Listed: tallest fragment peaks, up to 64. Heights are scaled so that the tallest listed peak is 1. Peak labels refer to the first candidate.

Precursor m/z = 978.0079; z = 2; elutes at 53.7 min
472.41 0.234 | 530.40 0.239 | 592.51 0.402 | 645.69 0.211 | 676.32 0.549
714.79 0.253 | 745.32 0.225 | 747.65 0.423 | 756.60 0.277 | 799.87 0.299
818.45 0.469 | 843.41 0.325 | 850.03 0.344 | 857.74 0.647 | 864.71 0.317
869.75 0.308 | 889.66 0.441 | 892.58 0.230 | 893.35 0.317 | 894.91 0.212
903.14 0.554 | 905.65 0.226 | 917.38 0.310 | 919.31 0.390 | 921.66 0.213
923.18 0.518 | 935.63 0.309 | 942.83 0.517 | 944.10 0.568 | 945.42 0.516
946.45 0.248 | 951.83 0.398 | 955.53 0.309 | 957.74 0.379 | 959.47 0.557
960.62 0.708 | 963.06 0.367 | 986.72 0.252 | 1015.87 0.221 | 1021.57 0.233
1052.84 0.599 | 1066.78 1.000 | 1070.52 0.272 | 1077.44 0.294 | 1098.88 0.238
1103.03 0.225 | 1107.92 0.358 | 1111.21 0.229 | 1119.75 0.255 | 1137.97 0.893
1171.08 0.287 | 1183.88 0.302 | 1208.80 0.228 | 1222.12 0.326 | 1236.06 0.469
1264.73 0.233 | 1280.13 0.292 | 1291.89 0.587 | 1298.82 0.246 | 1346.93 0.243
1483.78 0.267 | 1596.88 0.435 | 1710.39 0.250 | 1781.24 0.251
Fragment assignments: 1066.78 y9 | 1137.97 y10 | 1052.84 b10 | 676.32 b6 | 818.45 b8 | 889.66 b9 | 1596.88 b15 | 747.65 b7 | 1483.78 b14 | 1119.75 y10-H2O | 1781.24 b17 | 472.41 y4 | 1208.80 y11 | 905.65 y17-H2O²⁺
Top candidate: (fo)-VGLTNYAAAYC(cam)TGLLLAR
Probability: 0.35
Precursor neutral mass: 1954.001 Da

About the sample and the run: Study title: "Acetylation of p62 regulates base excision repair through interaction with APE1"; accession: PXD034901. Sample: Homo sapiens. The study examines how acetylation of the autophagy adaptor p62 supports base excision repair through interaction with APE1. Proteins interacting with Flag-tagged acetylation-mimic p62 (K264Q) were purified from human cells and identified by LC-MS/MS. Protein digestion was performed with trypsin. The instrument in this experiment was LTQ Orbitrap Elite; ions were fragmented by CID. Fragments were measured at unit resolution, so match them within 0.5 m/z.